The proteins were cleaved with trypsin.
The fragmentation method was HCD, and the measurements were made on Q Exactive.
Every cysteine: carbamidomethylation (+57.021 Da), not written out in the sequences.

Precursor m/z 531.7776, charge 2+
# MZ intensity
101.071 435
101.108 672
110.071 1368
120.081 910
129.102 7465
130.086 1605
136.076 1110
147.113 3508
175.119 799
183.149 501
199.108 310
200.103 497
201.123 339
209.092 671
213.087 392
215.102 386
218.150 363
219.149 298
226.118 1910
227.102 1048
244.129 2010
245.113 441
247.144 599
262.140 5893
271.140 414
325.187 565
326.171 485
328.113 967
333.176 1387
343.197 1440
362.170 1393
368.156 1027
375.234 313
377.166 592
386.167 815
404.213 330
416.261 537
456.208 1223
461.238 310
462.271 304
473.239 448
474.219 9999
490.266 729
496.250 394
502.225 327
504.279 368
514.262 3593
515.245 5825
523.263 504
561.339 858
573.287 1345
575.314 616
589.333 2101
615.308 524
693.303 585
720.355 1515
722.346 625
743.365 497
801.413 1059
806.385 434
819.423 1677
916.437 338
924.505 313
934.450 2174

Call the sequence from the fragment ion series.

The precursor at m/z 531.7776, charge 2+, has a neutral mass of 1061.541 Da.

The y ladder begins at 19.018 (water plus a proton) and is read from the C-terminus:
y1 147.113: +128.095 = K
y2 262.140: +115.027 = D
y3 377.166: +115.026 = D
y4 474.219: +97.053 = P
y5 573.287: +99.068 = V
y6 720.355: +147.068 = F
y7 819.423: +99.068 = V
y8 934.450: +115.027 = D
The last y ion falls 128.10 short of MH+, which corresponds to K

The b series goes from the N-terminus, and its starting value is a proton (1.007):
b2 244.129: +243.122 = a gap that may be D + K, or R + S (this step gives no order)
b3 343.197: +99.068 = V
b4 490.266: +147.069 = F
b5 589.333: +99.067 = V
b7 801.413: +212.080 = a gap that may be D + P (this step gives no order)
b8 916.437: +115.024 = D
Difference between MH+ less water and the last b ion: 128.10 = K

Matched peptide: KDVFVPDDK. Calculated mass: 1061.539 Da.

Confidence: 0.99
Peak annotations:
147.11  y1
262.14  y2
377.17  y3
474.22  y4
573.29  y5
720.36  y6
819.42  y7
934.45  y8
244.13  b2
343.20  b3
490.27  b4
589.33  b5
801.41  b7
916.44  b8
129.10  y1-H2O
130.09  y1-NH3
245.11  y2-NH3
456.21  y4-H2O
226.12  b2-H2O
227.10  b2-NH3
325.19  b3-H2O
326.17  b3-NH3
473.24  b4-NH3
101.11  a1
462.27  a4
561.34  a5
523.26  precursor-NH3²⁺
213.09  int PD
215.10  int DV
219.15  int VF-CO
247.14  int VF
328.11  int PDD
362.17  int DVF
461.24  int DVFV
120.08  imm F